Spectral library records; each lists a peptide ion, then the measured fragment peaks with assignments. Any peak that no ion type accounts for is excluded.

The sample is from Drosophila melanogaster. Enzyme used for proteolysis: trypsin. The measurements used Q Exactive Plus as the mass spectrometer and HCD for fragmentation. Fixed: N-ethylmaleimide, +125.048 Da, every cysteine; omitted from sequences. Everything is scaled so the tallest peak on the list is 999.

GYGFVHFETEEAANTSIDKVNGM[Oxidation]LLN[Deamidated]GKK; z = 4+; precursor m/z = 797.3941
> 221.092 231 = b(2);
> 231.098 135 = internal ET;
> 259.093 129 = internal EE;
> 278.114 183 = b(3);
> 332.229 524 = y(3);
> 447.257 563 = y(4);
> 560.340 172 = y(5);
> 575.253 145 = b(10)-H2O 2+;
> 584.261 161 = b(10) 2+;
> 609.848 146 = y(11) 2+;
> 639.776 244 = b(11)-H2O 2+;
> 648.782 452 = b(11) 2+;
> 661.309 164 = b(6);
> 667.363 226 = y(12) 2+;
> 675.292 200 = b(12)-H2O 2+;
> 684.300 518 = b(12) 2+;
> 719.820 164 = b(13) 2+;
> 720.321 166 = b(13) 2+ M+1;
> 723.905 242 = y(13) 2+;
> 724.406 315 = y(13) 2+ M+1;
> 735.424 140 = y(14)-CH4SO 2+;
> 758.415 139 = y(14)-H2O 2+;
> 767.421 866 = y(14) 2+;
> 785.947 148 = y(15)-CH4SO 2+;
> 792.893 134 = prec-H2O 4+;
> 793.142 172 = prec-NH3 4+;
> 793.393 392 = prec-NH3 4+ M+1;
> 793.643 384 = prec-NH3 4+ M+2;
> 817.945 623 = y(15) 2+;
> 827.365 258 = b(15) 2+;
> 842.967 261 = y(16)-CH4SO 2+;
> 865.960 359 = y(16)-H2O 2+;
> 866.458 569 = y(16)-NH3 2+;
> 874.966 999 = y(16) 2+;
> 877.487 123 = y(8);
> 878.486 150 = y(17)-CH4SO 2+;
> 901.480 198 = y(17)-H2O 2+;
> 901.974 483 = y(17)-NH3 2+;
> 910.486 666 = y(17) 2+;
> 936.998 158 = y(18)-H2O 2+;
> 937.503 281 = y(18)-H2O 2+ M+1;
> 946.007 282 = y(18) 2+;
> 989.494 410 = y(27) 3+;
> 991.526 255 = y(9);
> 1002.016 150 = y(19)-NH3 2+;
> 1010.533 158 = y(19) 2+;
> 1038.470 258 = b(9);
> 1090.599 134 = y(10);
> 1149.497 136 = b(10)-H2O;
> 1167.512 486 = b(10);
> 1296.555 507 = b(11);
> 1367.593 400 = b(12);
> 1438.628 347 = b(13)
Confidence: firm, 98%